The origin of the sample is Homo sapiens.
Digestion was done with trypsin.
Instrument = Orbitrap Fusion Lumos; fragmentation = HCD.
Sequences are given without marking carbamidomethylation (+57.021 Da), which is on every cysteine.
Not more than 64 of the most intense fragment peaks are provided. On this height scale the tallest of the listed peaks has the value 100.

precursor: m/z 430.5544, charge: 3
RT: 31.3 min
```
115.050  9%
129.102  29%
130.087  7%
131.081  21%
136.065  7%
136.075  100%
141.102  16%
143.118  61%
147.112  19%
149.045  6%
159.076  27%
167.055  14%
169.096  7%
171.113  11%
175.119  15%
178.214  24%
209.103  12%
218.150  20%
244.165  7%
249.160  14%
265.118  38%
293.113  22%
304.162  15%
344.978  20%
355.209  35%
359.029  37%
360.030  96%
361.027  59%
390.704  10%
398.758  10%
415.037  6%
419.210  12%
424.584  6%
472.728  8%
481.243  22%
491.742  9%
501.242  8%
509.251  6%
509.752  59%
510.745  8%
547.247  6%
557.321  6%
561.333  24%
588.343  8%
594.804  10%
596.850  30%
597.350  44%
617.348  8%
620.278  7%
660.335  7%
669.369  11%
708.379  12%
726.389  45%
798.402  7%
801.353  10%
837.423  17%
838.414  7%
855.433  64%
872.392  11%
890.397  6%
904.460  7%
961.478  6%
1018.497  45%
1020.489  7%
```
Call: TGIYEEK[GG]HAK
Probability: 99%
Competing matches: nothing close
Modified residues: a diglycine remnant of ubiquitin on K7
Formula: C56H88N16O19
Precursor mass error: +0.2 ppm
Intensity explained: 55%
Backbone bonds with an ion: 9 of 9
Protein match: Calnexin (CANX, P27824)
Residues: 211-220
Taxon: Homo sapiens
Measured neutral mass: 1288.641 Da
Peak labels: 129.102 is y1-H2O | 130.087 is y1-NH3 | 131.081 is a2 | 136.075 is Imm-Y | 143.118 is internal GI-CO | 147.112 is y1 | 159.076 is b2 | 171.113 is internal GI | 209.103 is internal HA | 218.150 is y2 | 244.165 is a3 | 265.118 is internal YE-CO | 293.113 is internal YE | 355.209 is y3 | 501.242 is y7-NH3++ | 509.251 is internal EK[GG]H | 509.752 is y7++ | 594.804 is y9++ | 597.350 is y4 | 708.379 is y5-H2O | 726.389 is y5 | 837.423 is y6-H2O | 838.414 is y6-NH3 | 855.433 is y6 | 1018.497 is y7